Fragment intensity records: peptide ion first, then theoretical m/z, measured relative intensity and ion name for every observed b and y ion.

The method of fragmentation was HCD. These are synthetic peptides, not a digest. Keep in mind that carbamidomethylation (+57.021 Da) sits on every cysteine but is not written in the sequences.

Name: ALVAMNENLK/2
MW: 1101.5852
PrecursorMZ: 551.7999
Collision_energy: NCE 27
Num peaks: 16
147.113 4 y1
185.128 67 b2
260.197 1 y2
284.197 27 b3
355.234 8 b4
374.240 4 y3
374.687 4 y6^2+
410.205 2 y7^2+
459.739 20 y8^2+
486.274 1 b5
503.282 3 y4
516.281 2 y9^2+
617.325 19 y5
748.366 49 y6
819.403 100 y7
918.471 62 y8

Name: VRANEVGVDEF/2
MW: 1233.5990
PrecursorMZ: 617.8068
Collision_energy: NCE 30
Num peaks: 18
166.086 83 y1
256.177 5 b2
285.653 3 b5^2+
295.129 9 y2
335.188 3 b6^2+
363.698 10 b7^2+
410.156 14 y3
413.233 6 b8^2+
441.257 7 b4
470.746 7 b9^2+
566.246 5 y5
570.299 52 b5
665.314 3 y6
669.368 81 b6
726.389 77 b7
825.458 99 b8
940.485 100 b9
1069.527 55 b10

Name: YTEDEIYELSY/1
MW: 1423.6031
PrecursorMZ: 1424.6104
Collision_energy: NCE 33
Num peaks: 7
265.118 84 b2
269.113 23 y2
394.161 40 b3
509.188 85 b4
638.230 100 b5
751.314 54 b6
914.378 21 b7

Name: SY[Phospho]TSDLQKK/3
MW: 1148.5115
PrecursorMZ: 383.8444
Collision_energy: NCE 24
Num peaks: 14
147.113 41 y1
258.679 100 y4^2+
275.208 23 y2
331.069 72 b2
359.708 22 y6^2+
403.266 30 y3
410.232 98 y7^2+
432.117 29 b3
516.350 9 y4
519.149 7 b4
531.747 55 y8^2+
631.377 23 y5
634.176 46 b5
718.409 24 y6

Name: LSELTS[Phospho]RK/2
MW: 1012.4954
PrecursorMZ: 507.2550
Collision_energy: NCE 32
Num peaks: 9
147.113 22 y1
201.123 100 b2
303.214 20 y2
330.166 73 b3
450.713 23 y7^2+
470.212 11 y3
684.344 19 y5
813.387 15 y6
900.419 17 y7

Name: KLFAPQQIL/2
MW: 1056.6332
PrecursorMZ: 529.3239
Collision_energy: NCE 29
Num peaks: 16
132.102 20 y1
242.186 3 b2
245.186 18 y2
279.176 3 b5^2+
343.205 33 b6^2+
373.245 4 y3
389.255 15 b3
407.235 19 b7^2+
460.292 42 b4
463.777 4 b8^2+
557.345 9 b5
598.356 12 y5
669.393 3 y6
685.403 40 b6
813.462 100 b7
926.546 21 b8

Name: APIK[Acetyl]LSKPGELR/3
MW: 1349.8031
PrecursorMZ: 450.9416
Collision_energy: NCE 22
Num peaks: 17
169.097 18 b2
282.181 3 b3
286.164 67 y5^2+
288.203 8 y2
350.211 5 y6^2+
390.753 18 b7^2+
393.727 8 y7^2+
450.269 56 y8^2+
452.287 13 b4
474.267 8 y4
535.322 62 y9^2+
565.371 10 b5
571.320 62 y5
591.864 100 y10^2+
640.390 49 y11^2+
652.403 15 b6
780.498 15 b7

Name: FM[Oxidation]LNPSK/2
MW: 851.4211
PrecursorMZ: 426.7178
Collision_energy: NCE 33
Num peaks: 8
147.113 50 y1
234.145 16 y2
295.111 31 b2
331.198 100 y3
445.241 20 y4
522.238 9 b4
558.325 38 y5
705.360 23 y6

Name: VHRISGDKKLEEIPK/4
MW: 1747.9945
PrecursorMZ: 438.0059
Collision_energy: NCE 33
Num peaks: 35
147.113 41 y1
197.121 6 b3^2+
237.135 11 b2
244.166 100 y2
297.180 3 b5^2+
341.202 6 b9^3+
357.250 7 y3
364.713 2 y6^2+
378.896 5 b10^3+
383.204 14 b7^2+
393.236 10 b3
421.910 3 b11^3+
428.761 5 y7^2+
447.251 4 b8^2+
464.925 20 b12^3+
486.292 6 y4
492.808 16 y8^2+
502.619 9 b13^3+
504.963 7 y13^3+
506.320 1 b4
511.299 6 b9^2+
550.649 41 y14^3+
567.841 5 b10^2+
578.832 8 y10^2+
593.352 2 b5
615.335 13 y5
622.348 4 y11^2+
632.362 4 b11^2+
678.890 2 y12^2+
696.883 18 b12^2+
728.419 17 y6
753.425 6 b13^2+
765.400 9 b7
856.514 4 y7
893.495 4 b8